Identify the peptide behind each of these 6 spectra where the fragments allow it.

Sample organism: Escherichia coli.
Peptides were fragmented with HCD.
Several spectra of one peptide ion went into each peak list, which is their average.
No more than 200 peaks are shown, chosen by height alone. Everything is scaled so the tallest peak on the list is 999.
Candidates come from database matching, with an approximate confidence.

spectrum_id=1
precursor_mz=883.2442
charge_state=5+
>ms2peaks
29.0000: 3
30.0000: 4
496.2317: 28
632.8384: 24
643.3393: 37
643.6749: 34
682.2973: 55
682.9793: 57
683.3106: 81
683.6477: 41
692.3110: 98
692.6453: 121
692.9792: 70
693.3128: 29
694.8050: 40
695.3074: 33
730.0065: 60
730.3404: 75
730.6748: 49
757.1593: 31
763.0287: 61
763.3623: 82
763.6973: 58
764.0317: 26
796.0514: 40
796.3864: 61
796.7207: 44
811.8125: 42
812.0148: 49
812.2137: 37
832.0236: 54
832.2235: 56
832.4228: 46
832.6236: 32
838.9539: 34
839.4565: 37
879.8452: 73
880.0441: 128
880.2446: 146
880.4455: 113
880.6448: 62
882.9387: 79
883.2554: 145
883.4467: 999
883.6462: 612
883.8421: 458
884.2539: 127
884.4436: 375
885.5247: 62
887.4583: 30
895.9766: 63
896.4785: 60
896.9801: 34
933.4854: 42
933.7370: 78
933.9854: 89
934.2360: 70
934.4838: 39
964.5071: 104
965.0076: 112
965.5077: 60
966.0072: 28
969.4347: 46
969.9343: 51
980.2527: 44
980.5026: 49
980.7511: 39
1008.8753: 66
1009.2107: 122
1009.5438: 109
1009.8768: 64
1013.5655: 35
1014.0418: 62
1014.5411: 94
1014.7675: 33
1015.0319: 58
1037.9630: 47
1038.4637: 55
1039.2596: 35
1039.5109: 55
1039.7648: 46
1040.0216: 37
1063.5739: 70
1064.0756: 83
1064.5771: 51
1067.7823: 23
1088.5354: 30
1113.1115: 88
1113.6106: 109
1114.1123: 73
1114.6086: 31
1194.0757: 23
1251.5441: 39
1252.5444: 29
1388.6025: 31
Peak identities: [(1013.57, "y8"), (632.84, "y10^2+ +NH"), (838.95, "y14^2+"), (895.98, "y15^2+ +N"), (964.51, "y16^2+ +H"), (643.34, "y16^3+"), (1014.04, "y17^2+ +V"), (1063.57, "y18^2+ +V"), (1113.11, "y19^2+ +V"), (1008.88, "y26^3+"), (496.23, "b4"), (682.30, "b6 +GE"), (1251.54, "b12"), (1388.60, "b13 +H"), (694.81, "b13^2+"), (969.43, "b18^2+"), (1037.96, "b19^2+ +H"), (692.31, "b19^3+"), (730.01, "b20^3+ +I"), (763.03, "b21^3+ +V"), (796.05, "b22^3+ +V"), (887.46, "y15-17^2+"), (879.85, "parent-17^5+"), (883.26, "parent^5+"), (643.67, "y16^3+ 13C"), (692.65, "b19^3+ 13C"), (692.98, "b19^3+ 13C2"), (693.31, "b19^3+ 13C3"), (695.31, "b13^2+ 13C"), (730.34, "b20^3+ 13C"), (730.67, "b20^3+ 13C2"), (763.36, "b21^3+ 13C"), (763.70, "b21^3+ 13C2"), (764.03, "b21^3+ 13C3"), (796.39, "b22^3+ 13C"), (796.72, "b22^3+ 13C2"), (839.46, "y14^2+ 13C"), (880.04, "parent-17^5+ 13C"), (880.24, "parent-17^5+ 13C2"), (880.45, "parent-17^5+ 13C3"), (896.48, "y15^2+ 13C"), (896.98, "y15^2+ 13C2"), (965.01, "y16^2+ 13C"), (965.51, "y16^2+ 13C2"), (966.01, "y16^2+ 13C3"), (969.93, "b18^2+ 13C"), (1009.21, "y26^3+ 13C"), (1009.54, "y26^3+ 13C2"), (1009.88, "y26^3+ 13C3"), (1014.54, "y17^2+ 13C"), (1015.03, "y17^2+ 13C2"), (1038.46, "b19^2+ 13C"), (1064.08, "y18^2+ 13C"), (1064.58, "y18^2+ 13C2"), (1113.61, "y19^2+ 13C"), (1114.11, "y19^2+ 13C2"), (1114.61, "y19^2+ 13C3"), (1252.54, "b12 13C")]
Top candidate: WATHGEPSEANAHPHVSEHIVVVHNGIIENHEPLREELK
Assignment confidence: high
Intensity explained: 48%

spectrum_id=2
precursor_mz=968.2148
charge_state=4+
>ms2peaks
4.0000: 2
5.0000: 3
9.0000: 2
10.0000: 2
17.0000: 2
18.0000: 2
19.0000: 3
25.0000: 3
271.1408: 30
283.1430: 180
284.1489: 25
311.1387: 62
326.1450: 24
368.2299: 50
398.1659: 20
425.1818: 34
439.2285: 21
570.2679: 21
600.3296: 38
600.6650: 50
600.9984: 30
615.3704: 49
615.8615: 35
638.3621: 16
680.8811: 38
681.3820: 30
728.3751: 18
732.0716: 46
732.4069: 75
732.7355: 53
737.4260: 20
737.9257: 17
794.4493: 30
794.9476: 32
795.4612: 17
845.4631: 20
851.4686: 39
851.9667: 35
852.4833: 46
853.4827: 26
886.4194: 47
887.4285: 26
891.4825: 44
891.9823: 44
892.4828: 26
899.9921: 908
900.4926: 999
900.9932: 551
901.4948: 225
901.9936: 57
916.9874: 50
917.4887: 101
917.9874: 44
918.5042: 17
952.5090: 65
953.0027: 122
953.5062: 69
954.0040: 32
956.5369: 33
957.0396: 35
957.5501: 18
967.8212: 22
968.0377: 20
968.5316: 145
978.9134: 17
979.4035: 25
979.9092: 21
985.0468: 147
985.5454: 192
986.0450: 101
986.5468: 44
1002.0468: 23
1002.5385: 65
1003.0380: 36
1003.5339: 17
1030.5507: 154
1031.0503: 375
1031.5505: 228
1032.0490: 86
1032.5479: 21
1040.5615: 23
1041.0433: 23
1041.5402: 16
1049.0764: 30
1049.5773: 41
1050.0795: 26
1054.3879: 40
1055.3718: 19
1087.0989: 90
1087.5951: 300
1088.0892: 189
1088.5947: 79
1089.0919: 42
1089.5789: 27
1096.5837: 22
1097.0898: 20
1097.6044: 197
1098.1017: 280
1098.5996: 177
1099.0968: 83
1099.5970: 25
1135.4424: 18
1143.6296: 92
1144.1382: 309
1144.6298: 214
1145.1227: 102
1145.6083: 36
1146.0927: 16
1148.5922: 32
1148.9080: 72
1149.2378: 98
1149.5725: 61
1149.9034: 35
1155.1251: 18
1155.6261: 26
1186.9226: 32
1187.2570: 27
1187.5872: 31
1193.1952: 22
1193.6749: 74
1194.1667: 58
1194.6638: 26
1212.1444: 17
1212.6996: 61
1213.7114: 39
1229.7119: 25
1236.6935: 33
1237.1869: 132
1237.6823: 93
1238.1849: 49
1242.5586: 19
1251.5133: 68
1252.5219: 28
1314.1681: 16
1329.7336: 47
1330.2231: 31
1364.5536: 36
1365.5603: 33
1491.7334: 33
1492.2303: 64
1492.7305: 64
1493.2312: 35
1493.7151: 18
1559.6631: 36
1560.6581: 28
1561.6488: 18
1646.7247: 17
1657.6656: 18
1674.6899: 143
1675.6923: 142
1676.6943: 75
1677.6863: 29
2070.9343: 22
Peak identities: [(1229.71, "y11"), (615.37, "y11^2+"), (680.88, "y12^2+ +M"), (737.43, "y13^2+ +L"), (794.95, "y14^2+ +N(+0.98)"), (311.14, "b2 +YF"), (425.18, "b3 +N"), (886.42, "b8"), (1242.56, "b12"), (1559.66, "b15 +MGE"), (1674.69, "b16 +D"), (978.91, "b19^2+ +PQG"), (1212.70, "y11-17"), (1657.67, "b16-17"), (283.14, "a2"), (284.15, "a2 13C"), (615.86, "y11^2+ 13C"), (681.38, "y12^2+ 13C"), (737.93, "y13^2+ 13C"), (795.46, "y14^2+ 13C"), (887.43, "b8 13C"), (979.40, "b19^2+ 13C"), (979.91, "b19^2+ 13C2"), (1213.71, "y11-17 13C"), (1560.66, "b15 13C"), (1561.65, "b15 13C2"), (1675.69, "b16 13C"), (1676.69, "b16 13C2"), (1677.69, "b16 13C3")]
Top candidate: YFNPVGAHPSGDMGEDPQGIPN(+0.98)N(+0.98)LMPYIAQVAVGRR
Assignment confidence: low
Other candidates: YFN(+0.98)PVGAHPSGDMGEDPQ(+0.98)GIPNNLMPYIAQVAVGRR [low]
The doubt is over which residue is modified.

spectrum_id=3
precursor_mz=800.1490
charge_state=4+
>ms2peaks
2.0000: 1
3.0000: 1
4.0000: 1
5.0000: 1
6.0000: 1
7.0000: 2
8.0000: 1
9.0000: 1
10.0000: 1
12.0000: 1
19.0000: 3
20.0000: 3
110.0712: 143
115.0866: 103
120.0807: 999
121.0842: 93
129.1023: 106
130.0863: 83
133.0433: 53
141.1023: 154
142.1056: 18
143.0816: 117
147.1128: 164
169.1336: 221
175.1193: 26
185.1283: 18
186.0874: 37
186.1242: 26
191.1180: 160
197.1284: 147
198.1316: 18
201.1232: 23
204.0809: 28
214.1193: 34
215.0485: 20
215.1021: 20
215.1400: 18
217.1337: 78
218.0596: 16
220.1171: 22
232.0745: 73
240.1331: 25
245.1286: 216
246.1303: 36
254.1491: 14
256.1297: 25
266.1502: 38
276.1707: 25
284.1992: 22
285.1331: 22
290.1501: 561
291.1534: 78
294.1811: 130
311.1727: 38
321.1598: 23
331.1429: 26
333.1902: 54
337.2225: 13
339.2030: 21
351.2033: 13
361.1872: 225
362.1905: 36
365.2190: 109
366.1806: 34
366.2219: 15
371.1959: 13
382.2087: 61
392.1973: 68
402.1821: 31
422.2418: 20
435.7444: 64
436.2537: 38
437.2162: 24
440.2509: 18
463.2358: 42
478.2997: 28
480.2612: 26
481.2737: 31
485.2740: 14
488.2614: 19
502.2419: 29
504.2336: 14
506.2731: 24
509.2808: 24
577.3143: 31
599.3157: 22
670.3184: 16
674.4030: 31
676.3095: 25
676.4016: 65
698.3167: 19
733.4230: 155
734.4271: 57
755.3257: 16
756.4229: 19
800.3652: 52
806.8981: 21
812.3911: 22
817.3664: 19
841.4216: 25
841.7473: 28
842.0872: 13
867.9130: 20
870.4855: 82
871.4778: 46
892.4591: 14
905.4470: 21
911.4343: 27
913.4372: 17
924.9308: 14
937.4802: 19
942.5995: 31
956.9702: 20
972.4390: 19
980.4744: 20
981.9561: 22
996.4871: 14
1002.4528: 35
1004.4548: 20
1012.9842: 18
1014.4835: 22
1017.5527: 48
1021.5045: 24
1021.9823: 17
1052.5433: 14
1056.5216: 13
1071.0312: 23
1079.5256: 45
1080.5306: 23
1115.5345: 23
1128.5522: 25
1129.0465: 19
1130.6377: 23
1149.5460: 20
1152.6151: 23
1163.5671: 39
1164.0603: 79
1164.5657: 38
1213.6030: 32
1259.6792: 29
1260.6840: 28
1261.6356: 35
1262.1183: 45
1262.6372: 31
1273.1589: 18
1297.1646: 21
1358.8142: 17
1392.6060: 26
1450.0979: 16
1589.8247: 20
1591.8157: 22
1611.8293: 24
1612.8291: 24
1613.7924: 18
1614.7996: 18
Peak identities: [(147.11, "y1 +K"), (294.18, "y2 +F"), (365.22, "y3 +A"), (478.30, "y4 +L"), (676.40, "y6 +PT"), (733.42, "y7 +G"), (870.49, "y8 +H"), (435.74, "y8^2+"), (1017.55, "y9 +F"), (509.28, "y9^2+"), (1130.64, "y10 +L"), (1259.68, "y11 +E"), (1589.82, "y14 +GC(+57.02)L"), (913.44, "y16^2+ +D(+21.98)V"), (956.97, "y17^2+ +S"), (1021.50, "y18^2+ +E"), (1071.03, "y19^2+ +V"), (1163.57, "y21^2+ +AN"), (841.42, "y23^3+ +PV"), (1297.16, "y24^2+ +A"), (143.08, "b2 +AA"), (290.15, "b3 +F"), (361.19, "b4 +A"), (129.10, "y1-18"), (130.09, "y1-17"), (276.17, "y2-18"), (1012.98, "y18-17^2+"), (115.09, "a2"), (333.19, "a4"), (169.13, "internal-PV-28"), (185.13, "internal-LA"), (186.09, "internal-AN"), (186.12, "internal-NV-28"), (197.13, "internal-PV"), (214.12, "internal-NV"), (215.14, "internal-TL"), (217.13, "internal-FP-28"), (218.06, "internal-GC(+57.02)"), (245.13, "internal-FP"), (256.13, "internal-GPT"), (266.15, "internal-PAP"), (285.13, "internal-FH"), (331.14, "internal-GC(+57.02)L"), (339.20, "internal-APVA"), (366.18, "internal-FAF"), (382.21, "internal-PVAN"), (436.25, "internal-PAPVA"), (437.22, "internal-AFAF"), (463.24, "internal-FAFP"), (481.27, "internal-PVANV"), (110.07, "imm H"), (120.08, "imm F"), (133.04, "imm C(cam)"), (121.08, "imm F 13C"), (198.13, "internal-PV 13C"), (246.13, "internal-FP 13C"), (291.15, "b3 13C"), (362.19, "b4 13C"), (366.22, "y3 13C"), (734.43, "y7 13C"), (841.75, "y23^3+ 13C"), (842.09, "y23^3+ 13C2"), (871.48, "y8 13C"), (1164.06, "y21^2+ 13C"), (1164.57, "y21^2+ 13C2"), (1260.68, "y11 13C")]
Top candidate: AAFAFPAPVANVESDVGC(+57.02)LELFHGPTLAFK and a sodium ion in place of a proton (+21.982 Da), position not fixed by the fragments
Assignment confidence: very high

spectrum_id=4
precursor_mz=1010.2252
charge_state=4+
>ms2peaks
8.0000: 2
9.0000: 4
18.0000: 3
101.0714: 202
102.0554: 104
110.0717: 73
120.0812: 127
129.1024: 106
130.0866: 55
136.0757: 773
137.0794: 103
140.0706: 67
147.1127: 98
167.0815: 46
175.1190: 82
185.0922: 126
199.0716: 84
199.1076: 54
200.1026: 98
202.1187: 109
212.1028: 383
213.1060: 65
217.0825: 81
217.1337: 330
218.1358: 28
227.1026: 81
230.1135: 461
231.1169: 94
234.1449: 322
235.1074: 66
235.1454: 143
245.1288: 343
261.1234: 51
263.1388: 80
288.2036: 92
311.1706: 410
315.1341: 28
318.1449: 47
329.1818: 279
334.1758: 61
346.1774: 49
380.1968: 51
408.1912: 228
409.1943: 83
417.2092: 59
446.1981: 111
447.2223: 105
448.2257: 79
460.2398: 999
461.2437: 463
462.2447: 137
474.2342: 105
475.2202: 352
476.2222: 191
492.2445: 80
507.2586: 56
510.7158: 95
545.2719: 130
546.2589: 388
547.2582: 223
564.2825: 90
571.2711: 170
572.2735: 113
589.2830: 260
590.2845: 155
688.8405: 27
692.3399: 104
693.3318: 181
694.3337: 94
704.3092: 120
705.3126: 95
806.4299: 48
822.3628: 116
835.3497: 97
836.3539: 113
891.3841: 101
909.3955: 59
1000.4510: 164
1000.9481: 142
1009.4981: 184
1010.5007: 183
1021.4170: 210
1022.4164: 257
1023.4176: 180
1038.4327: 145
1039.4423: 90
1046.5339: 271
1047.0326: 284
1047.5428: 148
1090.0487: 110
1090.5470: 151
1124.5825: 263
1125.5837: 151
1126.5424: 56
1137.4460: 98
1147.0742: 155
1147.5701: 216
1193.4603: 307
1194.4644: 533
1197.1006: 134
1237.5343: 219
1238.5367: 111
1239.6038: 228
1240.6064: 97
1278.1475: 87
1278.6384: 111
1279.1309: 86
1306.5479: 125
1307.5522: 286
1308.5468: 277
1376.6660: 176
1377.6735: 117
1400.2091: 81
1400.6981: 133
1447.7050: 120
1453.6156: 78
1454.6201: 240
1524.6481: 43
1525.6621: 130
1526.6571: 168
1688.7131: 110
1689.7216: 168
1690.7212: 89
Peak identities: [(175.12, "y1 +R"), (288.20, "y2 +L"), (1124.58, "y10"), (1239.60, "y11 +N(+0.98)"), (1376.67, "y12 +H"), (688.84, "y12^2+"), (1447.71, "y13 +A"), (1046.53, "y19^2+"), (1090.05, "y20^2+ +S"), (1197.10, "y22^2+ +VN(+0.98)"), (261.12, "b2 +YP"), (822.36, "b9"), (909.40, "b10 +S"), (1038.43, "b11 +E"), (891.38, "b10-18"), (334.18, "a3"), (212.10, "internal-TAG-18"), (230.11, "internal-TAG"), (311.17, "internal-NLT-18"), (318.14, "internal-PYG"), (329.18, "internal-NLT"), (380.20, "internal-HEL"), (408.19, "internal-PFY"), (507.26, "internal-PFYV"), (102.06, "imm E"), (110.07, "imm H"), (120.08, "imm F"), (136.08, "imm Y"), (137.08, "imm Y 13C"), (213.11, "internal-TAG-18 13C"), (231.12, "internal-TAG 13C"), (409.19, "internal-PFY 13C"), (1039.44, "b11 13C"), (1047.03, "y19^2+ 13C"), (1047.54, "y19^2+ 13C2"), (1090.55, "y20^2+ 13C"), (1125.58, "y10 13C"), (1240.61, "y11 13C"), (1377.67, "y12 13C")]
Top candidate: YPTAGSSSASEAQ(+0.98)PFYVN(+0.98)SPYGITLAHN(+0.98)GNLTNAHELR
Assignment confidence: high
Intensity explained: 33%

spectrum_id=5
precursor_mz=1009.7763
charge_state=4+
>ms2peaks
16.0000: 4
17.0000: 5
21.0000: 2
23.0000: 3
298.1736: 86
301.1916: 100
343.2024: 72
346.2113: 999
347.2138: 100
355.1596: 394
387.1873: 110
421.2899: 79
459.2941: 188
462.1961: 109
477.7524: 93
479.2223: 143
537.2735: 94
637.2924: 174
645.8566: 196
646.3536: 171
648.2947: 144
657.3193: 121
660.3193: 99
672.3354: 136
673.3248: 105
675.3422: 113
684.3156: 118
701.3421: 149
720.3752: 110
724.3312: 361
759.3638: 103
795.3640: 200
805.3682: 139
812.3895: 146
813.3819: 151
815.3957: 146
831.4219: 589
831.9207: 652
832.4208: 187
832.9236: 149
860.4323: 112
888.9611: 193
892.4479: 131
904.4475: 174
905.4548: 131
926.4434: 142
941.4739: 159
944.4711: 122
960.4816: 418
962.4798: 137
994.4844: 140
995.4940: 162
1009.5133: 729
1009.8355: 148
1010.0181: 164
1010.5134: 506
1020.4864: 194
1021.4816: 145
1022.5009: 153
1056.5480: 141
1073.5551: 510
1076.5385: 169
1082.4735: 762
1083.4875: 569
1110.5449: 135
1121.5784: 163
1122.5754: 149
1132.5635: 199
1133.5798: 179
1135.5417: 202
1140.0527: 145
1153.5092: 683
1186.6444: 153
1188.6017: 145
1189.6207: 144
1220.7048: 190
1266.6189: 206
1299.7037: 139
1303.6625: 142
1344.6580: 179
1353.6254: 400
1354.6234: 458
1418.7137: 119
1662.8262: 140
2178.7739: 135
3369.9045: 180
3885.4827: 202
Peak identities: [(479.22, "y4"), (637.29, "y6 +GT"), (724.33, "y7 +S"), (795.36, "y8 +A"), (1082.47, "y11 +GTE"), (1153.51, "y12 +A"), (1266.62, "y13 +L"), (1353.63, "y14 +S"), (1020.49, "y20^2+"), (1140.05, "y23^2+ +PAA"), (346.21, "b3 +VVF"), (459.29, "b4 +I"), (462.20, "y4-17"), (355.16, "internal-PAAD"), (387.19, "internal-ADLS"), (648.29, "internal-PNYSVS"), (347.21, "b3 13C"), (1083.49, "y11 13C"), (1354.62, "y14 13C")]
Top candidate: VVFIPNYSVSLAQLIIPAADLSEQ(+0.98)ISLAGTEASGTSNMK
Assignment confidence: low
Other candidates: VVFIPN(+0.98)YSVSLAQLIIPAADLSEQISLAGTEASGTSNMK [very low]
The doubt is over which residue is modified.

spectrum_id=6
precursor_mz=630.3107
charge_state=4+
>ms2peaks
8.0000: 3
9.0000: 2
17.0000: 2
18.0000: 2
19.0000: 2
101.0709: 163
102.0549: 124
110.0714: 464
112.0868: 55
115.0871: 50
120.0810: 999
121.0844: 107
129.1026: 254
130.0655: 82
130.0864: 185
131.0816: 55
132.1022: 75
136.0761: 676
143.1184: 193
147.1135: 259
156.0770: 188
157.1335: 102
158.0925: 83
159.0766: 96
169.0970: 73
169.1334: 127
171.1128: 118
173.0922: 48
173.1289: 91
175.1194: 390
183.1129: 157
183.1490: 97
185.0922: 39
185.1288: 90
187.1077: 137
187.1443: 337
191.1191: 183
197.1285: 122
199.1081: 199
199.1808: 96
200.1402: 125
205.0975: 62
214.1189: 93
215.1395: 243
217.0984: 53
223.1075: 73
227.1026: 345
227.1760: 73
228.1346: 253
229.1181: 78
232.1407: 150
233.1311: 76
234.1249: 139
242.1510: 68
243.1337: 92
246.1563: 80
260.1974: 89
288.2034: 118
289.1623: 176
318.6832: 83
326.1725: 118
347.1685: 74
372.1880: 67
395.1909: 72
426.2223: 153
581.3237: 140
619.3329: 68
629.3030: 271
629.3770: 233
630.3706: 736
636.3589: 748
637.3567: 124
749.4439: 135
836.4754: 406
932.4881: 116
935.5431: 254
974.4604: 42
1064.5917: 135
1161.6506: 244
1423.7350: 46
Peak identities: [(175.12, "y1 +R"), (232.14, "y2 +G"), (289.16, "y3 +G"), (426.22, "y4 +H"), (636.36, "y6 +PL"), (318.68, "y6^2+"), (749.44, "y7 +L"), (836.48, "y8 +S"), (935.54, "y9 +V"), (1064.59, "y10 +E"), (1161.65, "y11 +P"), (581.32, "y11^2+"), (158.09, "y1-17"), (619.33, "y6-17"), (223.11, "a2"), (131.08, "internal-SA-28"), (143.12, "internal-AV-28"), (159.08, "internal-SA"), (169.10, "internal-VS-18"), (171.11, "internal-AV"), (187.11, "internal-VS"), (187.14, "internal-TL-28"), (197.13, "internal-TL-18"), (199.11, "internal-PE-28"), (214.12, "internal-VN"), (215.14, "internal-TL"), (227.10, "internal-PE"), (229.12, "internal-EV"), (326.17, "internal-PEV"), (372.19, "internal-SAVN"), (102.05, "imm E"), (110.07, "imm H"), (112.09, "imm R-17"), (120.08, "imm F"), (136.08, "imm Y"), (121.08, "imm F 13C"), (637.36, "y6 13C")]
Top candidate: YSDN(+0.98)GSTLSAVNFPEVSLPLHGGR
Assignment confidence: low
Other candidates: YSDNGSTLSAVN(+0.98)FPEVSLPLHGGR [very low]
The doubt is over which residue is modified.